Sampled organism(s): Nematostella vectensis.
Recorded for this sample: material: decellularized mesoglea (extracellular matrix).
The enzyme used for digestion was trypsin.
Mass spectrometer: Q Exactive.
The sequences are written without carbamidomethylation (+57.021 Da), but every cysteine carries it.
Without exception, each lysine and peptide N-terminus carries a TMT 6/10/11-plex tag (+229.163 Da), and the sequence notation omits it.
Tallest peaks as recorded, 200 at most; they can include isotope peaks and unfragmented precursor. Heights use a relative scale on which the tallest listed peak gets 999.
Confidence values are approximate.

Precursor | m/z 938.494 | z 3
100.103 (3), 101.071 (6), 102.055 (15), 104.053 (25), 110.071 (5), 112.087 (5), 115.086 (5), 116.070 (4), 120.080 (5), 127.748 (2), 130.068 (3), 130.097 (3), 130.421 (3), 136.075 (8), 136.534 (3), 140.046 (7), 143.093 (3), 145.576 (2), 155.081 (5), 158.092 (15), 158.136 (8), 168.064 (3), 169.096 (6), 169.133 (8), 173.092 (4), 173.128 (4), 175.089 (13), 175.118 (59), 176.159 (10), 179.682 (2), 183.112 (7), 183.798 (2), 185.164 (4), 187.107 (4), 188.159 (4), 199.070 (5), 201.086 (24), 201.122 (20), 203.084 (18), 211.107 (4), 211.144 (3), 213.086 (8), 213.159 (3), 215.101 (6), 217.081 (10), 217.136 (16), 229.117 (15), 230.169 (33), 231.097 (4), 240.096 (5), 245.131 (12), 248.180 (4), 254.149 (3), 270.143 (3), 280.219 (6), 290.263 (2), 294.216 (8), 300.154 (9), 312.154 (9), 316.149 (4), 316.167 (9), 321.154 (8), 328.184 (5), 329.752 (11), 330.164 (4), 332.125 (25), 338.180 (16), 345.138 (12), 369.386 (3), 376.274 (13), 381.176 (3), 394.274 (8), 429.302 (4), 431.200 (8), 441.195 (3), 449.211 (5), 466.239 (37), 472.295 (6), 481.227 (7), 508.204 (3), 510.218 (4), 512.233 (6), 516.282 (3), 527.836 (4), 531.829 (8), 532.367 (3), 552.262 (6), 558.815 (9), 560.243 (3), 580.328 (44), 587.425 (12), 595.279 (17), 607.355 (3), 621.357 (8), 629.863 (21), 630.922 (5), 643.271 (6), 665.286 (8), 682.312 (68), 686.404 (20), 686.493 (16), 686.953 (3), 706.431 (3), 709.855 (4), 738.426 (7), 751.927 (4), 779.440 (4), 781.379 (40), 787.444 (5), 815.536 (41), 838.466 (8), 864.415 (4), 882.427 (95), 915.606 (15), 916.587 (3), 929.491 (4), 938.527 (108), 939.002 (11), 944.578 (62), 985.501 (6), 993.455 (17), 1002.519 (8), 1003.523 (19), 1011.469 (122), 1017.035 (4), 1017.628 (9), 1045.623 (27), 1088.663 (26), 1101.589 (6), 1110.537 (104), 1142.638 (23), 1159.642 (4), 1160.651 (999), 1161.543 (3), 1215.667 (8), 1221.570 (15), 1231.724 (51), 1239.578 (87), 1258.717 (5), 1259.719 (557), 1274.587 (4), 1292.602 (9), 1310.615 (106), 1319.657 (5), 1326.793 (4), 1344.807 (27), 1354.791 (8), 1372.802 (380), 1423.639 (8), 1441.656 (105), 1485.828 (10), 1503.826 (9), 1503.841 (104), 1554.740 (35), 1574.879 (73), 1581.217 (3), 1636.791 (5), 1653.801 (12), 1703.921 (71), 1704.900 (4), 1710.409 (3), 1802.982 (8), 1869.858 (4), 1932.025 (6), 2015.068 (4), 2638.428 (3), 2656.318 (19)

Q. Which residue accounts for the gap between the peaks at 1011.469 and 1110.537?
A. The spacing of 99.068 matches valine (V), whose residue mass is 99.068.

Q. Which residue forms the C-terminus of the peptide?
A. Arginine (R).

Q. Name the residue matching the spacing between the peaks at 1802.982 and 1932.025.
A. The gap equals 129.043 and corresponds to glutamate (E), which has a residue mass of 129.043.

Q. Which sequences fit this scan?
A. KVEETDVIMAEVETVSEQYR
ID confidence: 0.99
Not ruled out: none in contention

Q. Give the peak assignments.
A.
101.071 → immonium Q
102.055 → immonium E
104.053 → immonium M
112.087 → immonium R-NH3
136.075 → immonium Y
158.092 → y1-NH3
169.096 → int(VS-H2O)
173.092 → int(AE-CO)
173.128 → int(TV-CO)
175.089 → int(MA-CO)
175.118 → y1
183.112 → int(TV-H2O)
185.164 → int(VI-CO)
187.107 → int(VS)
199.070 → int(TD-H2O)
201.086 → int(AE)
201.122 → int(TV)
203.084 → int(MA)
211.107 → int(VE-H2O)
213.086 → int(ET-H2O)
213.159 → int(VI)
215.101 → int(DV)
217.081 → int(TD)
217.136 → int(IM-CO)
229.117 → int(VE)
230.169 → tag ion
231.097 → int(ET)
245.131 → int(IM)
294.216 → b1++
300.154 → int(AEV)
312.154 → int(VET-H2O)
316.149 → int(TDV)
316.167 → int(IMA)
321.154 → y2-NH3
328.184 → int(DVI)
330.164 → int(VET)
332.125 → int(MAE)
338.180 → y2
345.138 → int(SEQ)
449.211 → y3-NH3
466.239 → y3
508.204 → int(SEQY)
587.425 → b1
595.279 → y4
621.357 → b7-H2O++
665.286 → y5-NH3
682.312 → y5
686.493 → b2
781.379 → y6
815.536 → b3
864.415 → y7-H2O
882.427 → y7
916.587 → a4
944.578 → b4
993.455 → y8-H2O
1011.469 → y8
1017.035 → b14++
1017.628 → a5
1045.623 → b5
1101.589 → b16-NH3++
1110.537 → y9
1142.638 → b6-H2O
1160.651 → b6
1221.570 → y10-H2O
1231.724 → a7
1239.578 → y10
1259.719 → b7
1292.602 → y11-H2O
1310.615 → y11
1344.807 → a8
1354.791 → b8-H2O
1372.802 → b8
1423.639 → y12-H2O
1441.656 → y12
1485.828 → b9-H2O
1503.841 → b9
1554.740 → y13
1574.879 → b10
1636.791 → y14-NH3
1653.801 → y14
1703.921 → b11
1802.982 → b12
1932.025 → b13
2015.068 → b14-H2O

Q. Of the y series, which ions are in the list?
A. y1, y2, y3, y4, y5, y6, y7, y8, y9, y10, y11, y12, y13 and y14.

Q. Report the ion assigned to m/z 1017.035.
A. That peak, m/z 1017.035, is b14++: the first 14 residues (KVEETDVIMAEVET), charge 2+.

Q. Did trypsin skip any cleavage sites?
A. Missed cleavages: 1; C-terminal to K1.

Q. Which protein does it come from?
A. Dynein heavy chain, cytoplasmic (NEMVEDRAFT_v1g241316, A7RXA1), residues 3783 to 3802 (shared; other genes: 1).